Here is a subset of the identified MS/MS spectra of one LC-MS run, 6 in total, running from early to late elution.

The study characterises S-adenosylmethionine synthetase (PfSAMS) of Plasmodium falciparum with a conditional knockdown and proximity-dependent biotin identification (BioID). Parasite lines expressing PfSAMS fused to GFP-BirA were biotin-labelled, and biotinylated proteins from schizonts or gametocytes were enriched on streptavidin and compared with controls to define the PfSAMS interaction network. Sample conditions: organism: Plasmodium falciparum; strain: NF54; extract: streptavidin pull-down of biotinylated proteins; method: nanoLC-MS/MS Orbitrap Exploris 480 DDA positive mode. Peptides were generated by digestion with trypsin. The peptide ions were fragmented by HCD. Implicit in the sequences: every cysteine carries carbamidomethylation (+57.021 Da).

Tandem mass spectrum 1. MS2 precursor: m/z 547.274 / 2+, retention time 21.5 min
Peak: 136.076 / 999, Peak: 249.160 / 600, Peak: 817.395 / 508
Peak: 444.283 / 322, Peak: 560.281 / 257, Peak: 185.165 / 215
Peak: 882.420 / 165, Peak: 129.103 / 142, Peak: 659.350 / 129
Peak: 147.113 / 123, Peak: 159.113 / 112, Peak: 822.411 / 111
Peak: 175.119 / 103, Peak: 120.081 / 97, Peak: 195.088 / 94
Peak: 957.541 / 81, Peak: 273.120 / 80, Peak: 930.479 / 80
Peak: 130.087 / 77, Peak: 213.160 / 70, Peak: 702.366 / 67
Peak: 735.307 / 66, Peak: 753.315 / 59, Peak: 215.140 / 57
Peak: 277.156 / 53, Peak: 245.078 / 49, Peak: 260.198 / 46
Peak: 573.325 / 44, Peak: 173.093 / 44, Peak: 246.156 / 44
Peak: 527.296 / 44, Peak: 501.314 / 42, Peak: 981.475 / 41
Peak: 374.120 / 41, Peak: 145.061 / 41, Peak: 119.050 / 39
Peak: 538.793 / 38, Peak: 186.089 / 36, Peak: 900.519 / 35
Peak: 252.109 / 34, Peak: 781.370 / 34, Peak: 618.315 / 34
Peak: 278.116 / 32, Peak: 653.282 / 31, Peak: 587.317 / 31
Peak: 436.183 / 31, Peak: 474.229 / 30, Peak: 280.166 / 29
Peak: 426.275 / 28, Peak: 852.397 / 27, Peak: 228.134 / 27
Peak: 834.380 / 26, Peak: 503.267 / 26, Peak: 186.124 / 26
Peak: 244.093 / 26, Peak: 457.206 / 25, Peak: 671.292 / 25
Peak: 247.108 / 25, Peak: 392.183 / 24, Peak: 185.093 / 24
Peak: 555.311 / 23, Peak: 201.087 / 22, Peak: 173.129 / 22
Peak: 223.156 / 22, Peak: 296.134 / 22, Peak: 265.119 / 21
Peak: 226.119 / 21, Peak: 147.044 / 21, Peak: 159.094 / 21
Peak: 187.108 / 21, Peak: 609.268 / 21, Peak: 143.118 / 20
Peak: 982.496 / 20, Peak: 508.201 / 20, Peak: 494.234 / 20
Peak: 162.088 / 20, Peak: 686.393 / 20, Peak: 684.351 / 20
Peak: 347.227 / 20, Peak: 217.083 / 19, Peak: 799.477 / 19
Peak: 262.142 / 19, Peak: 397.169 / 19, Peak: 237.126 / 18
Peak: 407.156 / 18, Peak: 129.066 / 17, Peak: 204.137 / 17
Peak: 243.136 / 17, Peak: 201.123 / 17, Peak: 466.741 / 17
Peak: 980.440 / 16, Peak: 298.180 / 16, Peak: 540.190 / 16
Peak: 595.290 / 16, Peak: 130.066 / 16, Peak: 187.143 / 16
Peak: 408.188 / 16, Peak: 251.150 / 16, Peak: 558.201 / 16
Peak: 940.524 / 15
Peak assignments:
* 147.11 = y1
* 260.20 = y2
* 347.23 = y3
* 444.28 = y4
* 573.33 = y5
* 702.37 = y6
* 817.40 = y7
* 930.48 = y8
* 277.16 = b2
* 392.18 = b3
* 129.10 = y1-H2O
* 130.09 = y1-NH3
* 426.28 = y4-H2O
* 555.31 = y5-H2O
* 684.35 = y6-H2O
* 249.16 = a2
* 173.13 = internal SL-CO
* 185.09 = internal PS
* 201.12 = internal SL
* 217.08 = internal DE-CO
* 245.08 = internal DE
* 374.12 = internal DEE
* 136.08 = Y immonium
Top candidate: YIDEEPSLK
Estimated confidence: 99%
Not ruled out: nothing close

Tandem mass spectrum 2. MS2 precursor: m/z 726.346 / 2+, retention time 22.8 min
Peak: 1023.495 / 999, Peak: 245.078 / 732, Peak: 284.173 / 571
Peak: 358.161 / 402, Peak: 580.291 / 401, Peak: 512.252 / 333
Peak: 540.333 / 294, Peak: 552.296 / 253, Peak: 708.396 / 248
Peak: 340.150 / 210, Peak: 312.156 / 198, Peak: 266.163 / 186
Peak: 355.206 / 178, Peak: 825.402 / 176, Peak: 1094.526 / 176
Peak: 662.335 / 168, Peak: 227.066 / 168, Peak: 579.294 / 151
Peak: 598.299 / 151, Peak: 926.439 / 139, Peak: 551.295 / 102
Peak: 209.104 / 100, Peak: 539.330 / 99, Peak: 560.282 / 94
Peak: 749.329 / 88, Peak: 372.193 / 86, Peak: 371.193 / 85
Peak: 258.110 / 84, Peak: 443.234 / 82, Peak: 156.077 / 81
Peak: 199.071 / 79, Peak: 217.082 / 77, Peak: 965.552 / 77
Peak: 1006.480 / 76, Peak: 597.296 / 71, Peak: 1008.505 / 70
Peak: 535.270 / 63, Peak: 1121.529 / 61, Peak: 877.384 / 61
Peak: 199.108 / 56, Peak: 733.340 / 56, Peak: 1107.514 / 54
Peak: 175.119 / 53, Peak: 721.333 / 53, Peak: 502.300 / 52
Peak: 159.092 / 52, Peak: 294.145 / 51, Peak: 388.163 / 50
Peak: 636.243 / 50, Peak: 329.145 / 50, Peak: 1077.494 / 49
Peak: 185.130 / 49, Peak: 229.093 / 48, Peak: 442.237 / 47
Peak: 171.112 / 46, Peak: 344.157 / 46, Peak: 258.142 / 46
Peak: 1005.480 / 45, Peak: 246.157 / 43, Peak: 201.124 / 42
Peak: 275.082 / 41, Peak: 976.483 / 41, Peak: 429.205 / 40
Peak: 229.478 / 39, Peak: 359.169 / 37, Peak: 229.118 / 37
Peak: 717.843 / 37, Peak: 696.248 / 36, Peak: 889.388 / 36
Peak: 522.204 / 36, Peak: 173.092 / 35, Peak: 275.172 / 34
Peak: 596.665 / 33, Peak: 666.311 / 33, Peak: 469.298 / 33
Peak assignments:
* 275.17 = y2
* 502.30 = y4
* 662.34 = y5
* 825.40 = y6
* 926.44 = y7
* 1023.50 = y8
* 512.25 = y8^2
* 1094.53 = y9
* 245.08 = b2
* 358.16 = b3
* 429.21 = b4
* 258.14 = y2-NH3
* 1005.48 = y8-H2O
* 1006.48 = y8-NH3
* 1077.49 = y9-NH3
* 227.07 = b2-H2O
* 340.15 = b3-H2O
* 217.08 = a2
* 717.84 = p-NH3^2
* 171.11 = internal PT-CO
* 185.13 = internal IA
* 199.11 = internal PT
* 201.12 = internal DI-CO
* 229.12 = internal DI
* 275.08 = internal CN
* 522.20 = internal PTYC
* 636.24 = internal PTYCN
* 749.33 = internal PTYCNL
Top candidate: EDIAPTYCNLQK
Estimated confidence: 99%
Not ruled out: nothing close

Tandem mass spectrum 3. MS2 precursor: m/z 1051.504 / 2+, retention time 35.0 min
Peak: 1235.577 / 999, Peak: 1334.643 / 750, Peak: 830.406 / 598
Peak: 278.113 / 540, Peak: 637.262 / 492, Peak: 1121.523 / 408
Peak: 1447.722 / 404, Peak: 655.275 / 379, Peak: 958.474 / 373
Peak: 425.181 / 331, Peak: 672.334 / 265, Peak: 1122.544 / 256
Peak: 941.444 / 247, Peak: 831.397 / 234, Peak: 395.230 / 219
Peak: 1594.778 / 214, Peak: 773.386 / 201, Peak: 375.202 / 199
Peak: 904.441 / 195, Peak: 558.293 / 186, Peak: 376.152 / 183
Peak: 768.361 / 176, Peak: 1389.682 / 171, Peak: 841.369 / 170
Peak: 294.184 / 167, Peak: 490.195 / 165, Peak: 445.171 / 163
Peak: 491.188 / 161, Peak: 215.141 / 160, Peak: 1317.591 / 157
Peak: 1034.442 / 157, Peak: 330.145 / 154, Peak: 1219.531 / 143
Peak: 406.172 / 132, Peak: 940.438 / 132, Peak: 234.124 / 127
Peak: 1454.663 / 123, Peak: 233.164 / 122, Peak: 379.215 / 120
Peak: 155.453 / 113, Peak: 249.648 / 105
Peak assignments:
* 294.18 = y2
* 395.23 = y3
* 558.29 = y4
* 672.33 = y5
* 773.39 = y6
* 830.41 = y7
* 958.47 = y8
* 1121.52 = y9
* 1235.58 = y10
* 1334.64 = y11
* 1447.72 = y12
* 1594.78 = y13
* 655.28 = b5
* 768.36 = b6
* 941.44 = y8-NH3
* 376.15 = b3-H2O
* 490.20 = b4-H2O
* 637.26 = b5-H2O
* 278.11 = internal YN
* 375.20 = internal NFL
* 406.17 = internal NYQ
* 425.18 = internal YNF
Top candidate: ETYNFLVNYQGTNYTFK
Estimated confidence: 99%
Not ruled out: nothing close

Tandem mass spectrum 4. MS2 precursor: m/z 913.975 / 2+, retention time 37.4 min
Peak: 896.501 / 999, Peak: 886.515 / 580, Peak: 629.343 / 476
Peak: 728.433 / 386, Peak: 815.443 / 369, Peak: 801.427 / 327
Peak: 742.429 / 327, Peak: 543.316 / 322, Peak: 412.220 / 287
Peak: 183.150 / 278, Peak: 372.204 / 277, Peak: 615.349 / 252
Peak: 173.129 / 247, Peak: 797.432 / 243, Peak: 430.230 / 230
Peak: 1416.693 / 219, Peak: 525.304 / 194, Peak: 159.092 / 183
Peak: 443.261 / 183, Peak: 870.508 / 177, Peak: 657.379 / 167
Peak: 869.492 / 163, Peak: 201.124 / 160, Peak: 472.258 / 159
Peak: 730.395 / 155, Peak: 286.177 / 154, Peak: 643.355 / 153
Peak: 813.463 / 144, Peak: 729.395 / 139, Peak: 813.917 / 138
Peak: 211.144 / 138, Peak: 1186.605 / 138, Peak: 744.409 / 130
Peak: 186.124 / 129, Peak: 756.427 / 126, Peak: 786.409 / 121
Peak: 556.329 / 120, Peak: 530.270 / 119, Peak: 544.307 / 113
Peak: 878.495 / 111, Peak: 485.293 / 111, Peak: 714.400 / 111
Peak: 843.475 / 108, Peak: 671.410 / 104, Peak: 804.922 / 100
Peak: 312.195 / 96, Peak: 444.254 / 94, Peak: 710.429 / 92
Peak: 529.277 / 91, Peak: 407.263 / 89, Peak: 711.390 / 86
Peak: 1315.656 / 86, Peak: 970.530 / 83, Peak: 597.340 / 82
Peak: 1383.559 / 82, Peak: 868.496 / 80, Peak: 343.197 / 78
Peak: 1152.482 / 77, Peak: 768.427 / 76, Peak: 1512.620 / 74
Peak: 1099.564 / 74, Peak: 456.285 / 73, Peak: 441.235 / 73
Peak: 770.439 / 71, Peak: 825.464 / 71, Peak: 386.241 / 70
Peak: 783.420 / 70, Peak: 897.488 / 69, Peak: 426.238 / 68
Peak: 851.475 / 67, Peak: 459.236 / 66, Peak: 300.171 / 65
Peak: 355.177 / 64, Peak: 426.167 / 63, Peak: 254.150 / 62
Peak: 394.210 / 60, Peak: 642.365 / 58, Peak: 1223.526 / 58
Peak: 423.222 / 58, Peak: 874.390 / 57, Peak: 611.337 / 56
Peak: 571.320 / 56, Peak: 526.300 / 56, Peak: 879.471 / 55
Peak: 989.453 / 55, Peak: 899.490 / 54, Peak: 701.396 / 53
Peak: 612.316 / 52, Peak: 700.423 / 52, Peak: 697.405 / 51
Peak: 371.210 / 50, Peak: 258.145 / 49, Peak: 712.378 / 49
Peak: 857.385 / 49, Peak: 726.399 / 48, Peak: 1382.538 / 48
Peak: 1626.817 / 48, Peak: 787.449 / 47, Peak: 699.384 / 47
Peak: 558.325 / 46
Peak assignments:
* 407.26 = y3
* 770.44 = y6
* 899.49 = y7
* 970.53 = y8
* 1099.56 = y9
* 1186.61 = y10
* 1315.66 = y11
* 1416.69 = y12
* 1626.82 = y14
* 813.92 = y14^2
* 201.12 = b2
* 804.92 = y14-H2O^2
* 173.13 = a2
Top candidate: SIPLTESEAEYTVFLK
Estimated confidence: 90%
Not ruled out: nothing close

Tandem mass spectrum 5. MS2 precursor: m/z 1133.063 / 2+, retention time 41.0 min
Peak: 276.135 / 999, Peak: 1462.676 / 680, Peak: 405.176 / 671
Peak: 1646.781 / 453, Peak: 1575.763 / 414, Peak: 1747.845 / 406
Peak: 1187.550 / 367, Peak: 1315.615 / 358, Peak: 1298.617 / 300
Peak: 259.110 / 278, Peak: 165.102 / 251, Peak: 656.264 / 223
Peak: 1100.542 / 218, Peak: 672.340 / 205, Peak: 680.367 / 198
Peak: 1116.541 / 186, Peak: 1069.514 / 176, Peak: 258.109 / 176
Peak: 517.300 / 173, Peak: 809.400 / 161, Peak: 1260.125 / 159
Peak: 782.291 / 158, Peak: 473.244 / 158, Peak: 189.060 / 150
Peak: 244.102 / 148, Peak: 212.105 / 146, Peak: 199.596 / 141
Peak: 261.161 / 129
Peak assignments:
* 517.30 = y4
* 680.37 = y5
* 809.40 = y6
* 1100.54 = y8
* 1187.55 = y9
* 1315.62 = y10
* 1462.68 = y11
* 1575.76 = y12
* 1646.78 = y13
* 1747.85 = y14
* 276.14 = b2
* 405.18 = b3
* 259.11 = b2-NH3
* 672.34 = b6-H2O
* 258.11 = internal QE
* 261.16 = internal LF
Top candidate: FQEITALFQSYQEYEQLK
Estimated confidence: 99%
Not ruled out: nothing close

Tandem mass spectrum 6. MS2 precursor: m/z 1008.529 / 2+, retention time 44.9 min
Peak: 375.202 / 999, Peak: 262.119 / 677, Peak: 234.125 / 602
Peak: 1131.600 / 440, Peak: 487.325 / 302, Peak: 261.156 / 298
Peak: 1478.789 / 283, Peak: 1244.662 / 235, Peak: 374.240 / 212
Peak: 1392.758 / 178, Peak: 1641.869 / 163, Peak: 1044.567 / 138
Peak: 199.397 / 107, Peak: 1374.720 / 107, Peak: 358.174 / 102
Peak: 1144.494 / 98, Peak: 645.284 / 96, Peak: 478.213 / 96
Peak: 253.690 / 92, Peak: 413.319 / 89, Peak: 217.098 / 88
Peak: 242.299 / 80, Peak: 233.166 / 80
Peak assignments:
* 261.16 = y2
* 374.24 = y3
* 487.33 = y4
* 1044.57 = y9
* 1131.60 = y10
* 1478.79 = y13
* 262.12 = b2
* 375.20 = b3
* 1374.72 = y12-NH3
* 358.17 = b3-NH3
* 234.13 = a2
Top candidate: NFLYSFLSSENNILLNK
Estimated confidence: 99%
Not ruled out: nothing close